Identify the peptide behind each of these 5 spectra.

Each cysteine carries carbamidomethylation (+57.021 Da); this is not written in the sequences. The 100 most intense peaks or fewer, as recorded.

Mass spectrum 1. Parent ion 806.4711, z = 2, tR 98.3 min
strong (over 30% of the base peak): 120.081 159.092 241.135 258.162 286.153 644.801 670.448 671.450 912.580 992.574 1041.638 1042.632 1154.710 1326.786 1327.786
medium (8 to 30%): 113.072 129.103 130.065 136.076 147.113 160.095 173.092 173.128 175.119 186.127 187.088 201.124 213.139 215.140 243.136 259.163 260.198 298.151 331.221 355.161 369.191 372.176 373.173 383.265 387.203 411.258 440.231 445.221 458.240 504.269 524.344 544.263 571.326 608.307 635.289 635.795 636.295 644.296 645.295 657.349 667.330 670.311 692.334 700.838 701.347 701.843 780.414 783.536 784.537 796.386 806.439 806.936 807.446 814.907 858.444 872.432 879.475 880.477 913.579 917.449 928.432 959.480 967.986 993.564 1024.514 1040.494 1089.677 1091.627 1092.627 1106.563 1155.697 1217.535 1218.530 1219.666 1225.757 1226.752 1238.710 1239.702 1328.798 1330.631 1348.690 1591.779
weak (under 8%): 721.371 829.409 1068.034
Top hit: WVTALEEIPSLIIK
Estimated confidence: very strong, 99%
Other possibilities: none
Ion assignments: y1-H2O (129.103); y1 (147.113); Imm-W (159.092); Imm-W iso1 (160.095); a2 (258.162); a2 iso1 (259.163); y2 (260.198); b2 (286.153); b3-H2O (369.191); internal LEE (372.176); y7-H2O^2 (383.265); b3 (387.203); internal IPSL (411.258); b4-H2O (440.231); b4 (458.240); internal PSLII (524.344); b5 (571.326); y6 (670.448); y6 iso1 (671.450); y7 (783.536); y7 iso1 (784.537); b7 (829.409); y8 (912.580); y8 iso1 (913.579); y9 (1041.638); y10 (1154.710); y11 (1225.757); y11 iso1 (1226.752); y12 (1326.786); y12 iso1 (1327.786); y12 iso2 (1328.798)

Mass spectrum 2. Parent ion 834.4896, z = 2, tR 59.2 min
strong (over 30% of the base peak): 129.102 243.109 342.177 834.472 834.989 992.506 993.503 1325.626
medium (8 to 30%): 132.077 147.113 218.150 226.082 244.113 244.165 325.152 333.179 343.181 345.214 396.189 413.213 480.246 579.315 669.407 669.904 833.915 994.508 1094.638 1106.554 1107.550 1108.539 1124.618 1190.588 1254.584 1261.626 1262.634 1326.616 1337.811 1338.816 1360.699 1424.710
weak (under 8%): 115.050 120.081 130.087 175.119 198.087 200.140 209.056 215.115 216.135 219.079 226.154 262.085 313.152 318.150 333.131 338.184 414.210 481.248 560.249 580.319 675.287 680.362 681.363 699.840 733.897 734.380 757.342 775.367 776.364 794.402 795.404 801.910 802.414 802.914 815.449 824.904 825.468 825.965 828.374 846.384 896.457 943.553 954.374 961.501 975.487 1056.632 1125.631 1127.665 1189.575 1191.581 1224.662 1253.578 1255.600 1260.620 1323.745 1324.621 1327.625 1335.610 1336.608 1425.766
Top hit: DSKPIALKEEIVTPK
Estimated confidence: strong, 90%
Other possibilities: none
Ion assignments: y1-H2O (129.102); y1-NH3 (130.087); y1 (147.113); y2-H2O (226.154); y2 (244.165); b3-H2O (313.152); y3 (345.214); y12^2 (669.407); y12^2 iso1 (669.904); y7 (815.449); p-H2O^2 (825.468); p-H2O^2 iso1 (825.965); y8 (943.553); y9 (1056.632); y10 (1127.665); b11 (1224.662); b12 (1323.745); y12 (1337.811); y12 iso1 (1338.816)

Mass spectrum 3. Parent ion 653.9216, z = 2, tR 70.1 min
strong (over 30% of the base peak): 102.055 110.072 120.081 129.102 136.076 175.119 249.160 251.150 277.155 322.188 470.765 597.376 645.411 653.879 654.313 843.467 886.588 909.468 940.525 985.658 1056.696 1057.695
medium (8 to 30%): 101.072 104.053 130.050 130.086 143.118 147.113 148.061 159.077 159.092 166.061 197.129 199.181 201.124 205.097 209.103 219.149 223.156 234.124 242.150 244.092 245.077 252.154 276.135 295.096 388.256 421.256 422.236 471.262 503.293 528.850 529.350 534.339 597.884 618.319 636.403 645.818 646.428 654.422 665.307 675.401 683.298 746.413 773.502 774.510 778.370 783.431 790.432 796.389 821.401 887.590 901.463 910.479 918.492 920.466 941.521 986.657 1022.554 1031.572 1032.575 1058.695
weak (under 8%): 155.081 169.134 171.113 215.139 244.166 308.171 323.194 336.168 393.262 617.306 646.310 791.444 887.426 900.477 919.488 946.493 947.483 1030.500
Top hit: LHAVLKPFLLR
Estimated confidence: very strong, 99%
Other possibilities: none
Ion assignments: Imm-H (110.072); Imm-F (120.081); y1 (175.119); a2 (223.156); b2 (251.150); b2 iso1 (252.154); internal HAV (308.171); b3 (322.188); b3 iso1 (323.194); a4 (393.262); b4 (421.256); y9^2 (528.850); y9^2 iso1 (529.350); b5 (534.339); y10^2 (597.376); y5 (645.411); y6 (773.502); y6 iso1 (774.510); y7 (886.588); y7 iso1 (887.590); y8 (985.658); y8 iso1 (986.657); y9 (1056.696); y9 iso1 (1057.695); y9 iso2 (1058.695)

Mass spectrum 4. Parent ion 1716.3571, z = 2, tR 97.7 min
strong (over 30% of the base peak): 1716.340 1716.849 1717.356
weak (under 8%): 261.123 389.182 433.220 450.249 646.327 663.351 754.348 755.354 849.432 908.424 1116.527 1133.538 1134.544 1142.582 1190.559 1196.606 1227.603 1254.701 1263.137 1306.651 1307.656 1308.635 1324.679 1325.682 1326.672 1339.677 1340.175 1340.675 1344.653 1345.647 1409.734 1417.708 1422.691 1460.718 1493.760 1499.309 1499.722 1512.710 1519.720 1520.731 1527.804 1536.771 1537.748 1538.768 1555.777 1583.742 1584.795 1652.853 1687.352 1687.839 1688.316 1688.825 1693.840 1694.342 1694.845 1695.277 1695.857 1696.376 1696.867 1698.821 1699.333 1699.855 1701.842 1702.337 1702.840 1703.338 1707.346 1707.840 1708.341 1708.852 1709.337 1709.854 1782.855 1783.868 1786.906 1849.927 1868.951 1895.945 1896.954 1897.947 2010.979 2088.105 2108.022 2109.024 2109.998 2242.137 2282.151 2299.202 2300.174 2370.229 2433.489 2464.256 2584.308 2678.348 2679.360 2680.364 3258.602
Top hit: [Acetyl]-AAYSYRPGPGAGPGPAAGAALPDQSFLWNVFQR
Estimated confidence: very strong, 99%
Other possibilities: none
Ion assignments: y3-NH3 (433.220); y3 (450.249); y5-NH3 (646.327); y5 (663.351); b6 (754.348); b6 iso1 (755.354); y6 (849.432); b8 (908.424); b11-NH3 (1116.527); b11 (1133.538); b11 iso1 (1134.544); b12 (1190.559); y9 (1196.606); y10-H2O (1306.651); y10-NH3 (1307.656); y10 (1324.679); y10 iso1 (1325.682); y27^2 (1339.677); y27^2 iso1 (1340.175); y27^2 iso2 (1340.675); b14 (1344.653); b14 iso1 (1345.647); y28^2 (1417.708); y11-NH3 (1422.691); b16 (1512.710); y12-NH3 (1519.720); y12-NH3 iso1 (1520.731); y12 (1536.771); b17 (1583.742); b19-H2O (1693.840); b19-H2O iso1 (1694.845); b19-H2O iso2 (1695.857); b19-H2O iso3 (1696.867); p-H2O^2 (1707.346); p-NH3^2 (1707.840); p-NH3^2 iso1 (1708.341); p-NH3^2 iso2 (1708.852); p^2 (1716.340); p^2 iso1 (1716.849); p^2 iso2 (1717.356); b20 (1782.855); b20 iso1 (1783.868); b21 (1895.945); b21 iso1 (1896.954); b21 iso2 (1897.947); y19 (2088.105); b23 (2108.022); b23 iso1 (2109.024); y21 (2242.137); y22-NH3 (2282.151); y22 (2299.202); y23 (2370.229); y27 (2678.348); y27 iso1 (2679.360); y27 iso2 (2680.364)

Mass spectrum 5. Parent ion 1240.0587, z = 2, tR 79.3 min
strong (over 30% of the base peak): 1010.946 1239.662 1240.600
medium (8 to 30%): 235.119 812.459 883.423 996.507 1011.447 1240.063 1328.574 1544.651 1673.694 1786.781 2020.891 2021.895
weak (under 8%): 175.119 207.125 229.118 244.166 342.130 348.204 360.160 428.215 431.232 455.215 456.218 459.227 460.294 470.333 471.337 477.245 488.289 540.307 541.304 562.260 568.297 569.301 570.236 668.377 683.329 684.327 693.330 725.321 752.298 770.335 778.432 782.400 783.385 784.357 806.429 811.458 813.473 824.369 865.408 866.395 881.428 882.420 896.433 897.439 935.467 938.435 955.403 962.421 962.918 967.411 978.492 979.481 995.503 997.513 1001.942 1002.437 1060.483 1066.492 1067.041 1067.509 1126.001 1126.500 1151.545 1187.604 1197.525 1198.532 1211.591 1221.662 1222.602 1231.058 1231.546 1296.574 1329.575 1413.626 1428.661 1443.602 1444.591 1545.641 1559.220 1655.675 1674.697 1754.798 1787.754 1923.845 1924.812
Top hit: LDMVPHLETDMMQGGVYGSGGER
Estimated confidence: very strong, 99%
Other possibilities: none
Ion assignments: y1 (175.119); internal PH-CO (207.125); b2 (229.118); internal PH (235.119); internal PHL (348.204); b3 (360.160); a4 (431.232); b4 (459.227); internal PHLE (477.245); y6 (562.260); y7 (725.321); a7 (778.432); b7 (806.429); b8 (935.467); y10 (938.435); y18^2 (962.421); y18^2 iso1 (962.918); y19-H2O^2 (1001.942); y19-H2O^2 iso1 (1002.437); y19^2 (1010.946); y19^2 iso1 (1011.447); y20^2 (1060.483); y11 (1066.492); y21^2 (1126.001); y21^2 iso1 (1126.500); b10 (1151.545); y12 (1197.525); y12 iso1 (1198.532); p-H2O^2 (1231.058); p^2 (1240.063); y13 (1328.574); y13 iso1 (1329.575); b12 (1413.626); y14 (1443.602); y15 (1544.651); y15 iso1 (1545.641); y16-H2O (1655.675); y16 (1673.694); y16 iso1 (1674.697); b16 (1754.798); y17 (1786.781); y18 (1923.845); y19 (2020.891); y19 iso1 (2021.895)

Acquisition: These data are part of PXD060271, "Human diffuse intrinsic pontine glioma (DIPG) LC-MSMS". Species sampled: Homo sapiens. Recorded for this sample: material: cells; extract: anti-Flag immunoprecipitation. The protein sample was treated with trypsin for digestion. Peptides were fragmented with HCD and the spectra were recorded on Q Exactive HF.